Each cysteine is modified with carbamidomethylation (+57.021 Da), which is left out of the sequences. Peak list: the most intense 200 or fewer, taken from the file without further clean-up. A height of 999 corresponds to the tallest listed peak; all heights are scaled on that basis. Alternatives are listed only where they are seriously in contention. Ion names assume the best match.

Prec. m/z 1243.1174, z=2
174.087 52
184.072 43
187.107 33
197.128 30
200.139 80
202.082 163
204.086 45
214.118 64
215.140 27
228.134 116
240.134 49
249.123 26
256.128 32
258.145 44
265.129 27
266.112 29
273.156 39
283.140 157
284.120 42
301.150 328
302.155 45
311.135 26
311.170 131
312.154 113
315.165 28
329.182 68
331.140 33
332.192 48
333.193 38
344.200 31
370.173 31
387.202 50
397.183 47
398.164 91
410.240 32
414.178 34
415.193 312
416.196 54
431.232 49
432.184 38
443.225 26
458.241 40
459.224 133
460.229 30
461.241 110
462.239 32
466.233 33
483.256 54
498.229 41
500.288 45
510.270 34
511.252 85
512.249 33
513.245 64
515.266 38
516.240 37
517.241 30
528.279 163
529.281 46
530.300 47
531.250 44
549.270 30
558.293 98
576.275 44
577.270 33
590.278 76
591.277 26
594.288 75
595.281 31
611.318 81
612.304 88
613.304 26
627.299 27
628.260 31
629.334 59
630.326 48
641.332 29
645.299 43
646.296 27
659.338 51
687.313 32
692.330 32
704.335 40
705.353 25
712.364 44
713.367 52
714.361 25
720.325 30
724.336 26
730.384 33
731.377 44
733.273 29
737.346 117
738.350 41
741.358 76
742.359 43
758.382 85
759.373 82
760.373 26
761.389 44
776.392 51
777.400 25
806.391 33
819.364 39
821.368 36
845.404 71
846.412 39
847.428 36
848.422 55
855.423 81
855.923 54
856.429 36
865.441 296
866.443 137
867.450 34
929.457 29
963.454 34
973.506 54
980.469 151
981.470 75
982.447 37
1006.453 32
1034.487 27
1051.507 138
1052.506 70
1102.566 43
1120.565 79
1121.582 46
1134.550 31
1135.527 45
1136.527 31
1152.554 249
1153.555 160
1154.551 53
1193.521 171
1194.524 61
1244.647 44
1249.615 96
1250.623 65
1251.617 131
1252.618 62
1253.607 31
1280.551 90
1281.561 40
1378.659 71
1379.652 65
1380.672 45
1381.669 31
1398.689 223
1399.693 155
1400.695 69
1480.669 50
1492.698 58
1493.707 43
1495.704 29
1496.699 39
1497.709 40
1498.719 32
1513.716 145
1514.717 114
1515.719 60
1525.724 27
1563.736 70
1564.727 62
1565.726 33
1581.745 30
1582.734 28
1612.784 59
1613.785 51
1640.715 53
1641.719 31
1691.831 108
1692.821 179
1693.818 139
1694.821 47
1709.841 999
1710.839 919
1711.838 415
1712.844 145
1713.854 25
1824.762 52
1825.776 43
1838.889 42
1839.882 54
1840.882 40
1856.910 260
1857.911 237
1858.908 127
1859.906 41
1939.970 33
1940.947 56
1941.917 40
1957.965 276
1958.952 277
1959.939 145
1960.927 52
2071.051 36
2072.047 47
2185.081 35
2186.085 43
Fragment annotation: 174.087 a2, 184.072 b2-H2O, 187.107 int. SV, 197.128 int. PV, 200.139 y2-H2O, 202.082 b2, 214.118 int. VN, 215.140 int. IT, 228.134 int. NI, 249.123 int. TF, 273.156 a3, 283.140 b3-H2O, 301.150 b3, 302.155 b3 13C, 311.170 int. NIT-H2O, 312.154 int. PVD, 315.165 y3-NH3, 329.182 int. NIT, 332.192 y3, 344.200 int. FPV, 387.202 a4, 397.183 b4-H2O, 398.164 b4-NH3, 415.193 b4, 416.196 b4 13C, 443.225 y4-H2O, 459.224 int. FPVD, 460.229 int. FPVD 13C, 461.241 int. VDFV, 510.270 b5-H2O, 511.252 b5-NH3, 528.279 b5, 529.281 b5 13C, 558.293 int. PVDFV, 590.278 y5, 591.277 y5 13C, 611.318 b6-H2O, 612.304 b6-NH3, 613.304 b6-NH3 13C, 659.338 int. PVDFVT, 720.325 y6-NH3, 737.346 y6, 738.350 y6 13C, 758.382 b7-H2O, 759.373 b7-NH3, 760.373 b7-NH3 13C, 776.392 b7, 777.400 b7 13C, 847.428 y7-H2O, 848.422 y7-NH3, 855.423 y15 2+, 855.923 y15 2+ 13C, 856.429 y15 2+ 13C2, 865.441 y7, 866.443 y7 13C, 867.450 y7 13C2, 980.469 y8, 981.470 y8 13C, 1034.487 y9-NH3, 1051.507 y9, 1052.506 y9 13C, 1134.550 b20 2+, 1135.527 y10-NH3, 1136.527 y10-NH3 13C, 1152.554 y10, 1153.555 y10 13C, 1154.551 y10 13C2, 1251.617 y11, 1252.618 y11 13C, 1380.672 y12-H2O, 1381.669 y12-H2O 13C, 1398.689 y12, 1399.693 y12 13C, 1400.695 y12 13C2, 1495.704 y13-H2O, 1496.699 y13-NH3, 1497.709 y13-NH3 13C, 1498.719 y13-NH3 13C2, 1513.716 y13, 1514.717 y13 13C, 1515.719 y13 13C2, 1612.784 y14, 1613.785 y14 13C, 1691.831 y15-H2O, 1692.821 y15-NH3, 1693.818 y15-NH3 13C, 1694.821 y15-NH3 13C2, 1709.841 y15, 1710.839 y15 13C, 1711.838 y15 13C2, 1712.844 y15 13C3, 1838.889 y16-H2O, 1839.882 y16-NH3, 1840.882 y16-NH3 13C, 1856.910 y16, 1857.911 y16 13C, 1858.908 y16 13C2, 1859.906 y16 13C3, 1957.965 y17, 1958.952 y17 13C, 1959.939 y17 13C2, 1960.927 y17 13C3, 2071.051 y18, 2072.047 y18 13C, 2185.081 y19, 2186.085 y19 13C
First choice: NSVNITFPVDFVTADKFEENAK
Conf.: secure
Monoisotopic mass: 2484.2173 Da; Precursor error: +1.2 ppm; Cleavages seen: 18 of 21

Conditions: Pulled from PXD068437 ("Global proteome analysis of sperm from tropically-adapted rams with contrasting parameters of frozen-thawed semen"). This one is from Ovis aries. Experimental condition: strain: hair sheep. The protein sample was treated with trypsin for digestion. The spectra were recorded on Q Exactive Plus.